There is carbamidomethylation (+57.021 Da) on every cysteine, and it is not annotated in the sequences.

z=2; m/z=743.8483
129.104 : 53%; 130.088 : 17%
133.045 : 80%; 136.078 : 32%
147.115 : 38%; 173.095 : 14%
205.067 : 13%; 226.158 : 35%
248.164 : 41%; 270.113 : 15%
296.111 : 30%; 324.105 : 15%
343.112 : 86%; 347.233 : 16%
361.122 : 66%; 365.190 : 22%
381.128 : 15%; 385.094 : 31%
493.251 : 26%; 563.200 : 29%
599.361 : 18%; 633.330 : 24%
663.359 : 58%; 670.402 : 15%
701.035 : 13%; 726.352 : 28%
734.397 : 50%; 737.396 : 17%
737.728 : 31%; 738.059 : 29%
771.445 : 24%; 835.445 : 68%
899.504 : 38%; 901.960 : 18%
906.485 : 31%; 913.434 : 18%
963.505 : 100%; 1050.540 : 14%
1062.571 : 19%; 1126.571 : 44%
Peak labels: y1-H2O 129.104 | y1-NH3 130.088 | immonium C(cam) 133.045 | immonium Y 136.078 | y1 147.115 | a2 173.095 | internal CY-CO 296.111 | internal CY 324.105 | b3-H2O 343.112 | b3 361.122 | y3 365.190 | internal CYG 381.128 | y4 493.251 | b5-H2O 563.200 | y6-CH4SO 599.361 | y6 663.359 | y7-CH4SO 670.402 | y7 734.397 | y8-CH4SO 771.445 | y8 835.445 | y10-CH4SO 899.504 | y9 906.485 | y10 963.505 | y11-CH4SO 1062.571 | y11 1126.571
Candidate sequences:
1. EACYGATAGIQM[+15.9949]AK [99%]
Molecular formula: C61H99N17O22S2
Precursor mass error: +15.4 ppm
Matched intensity: 74%
Bond coverage: 9 of 13

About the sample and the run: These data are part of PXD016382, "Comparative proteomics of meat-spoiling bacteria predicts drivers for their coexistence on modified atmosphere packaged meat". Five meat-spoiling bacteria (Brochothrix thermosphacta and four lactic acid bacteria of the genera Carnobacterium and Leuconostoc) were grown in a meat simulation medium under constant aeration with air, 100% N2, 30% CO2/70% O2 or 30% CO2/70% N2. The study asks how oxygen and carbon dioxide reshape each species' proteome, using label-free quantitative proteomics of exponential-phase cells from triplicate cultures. The sample: material: bacterial cells; medium: meat simulation medium; time: exponential growth phase. Digestion of the proteins employed trypsin. Instrument and fragmentation method: Q Exactive HF-X, HCD.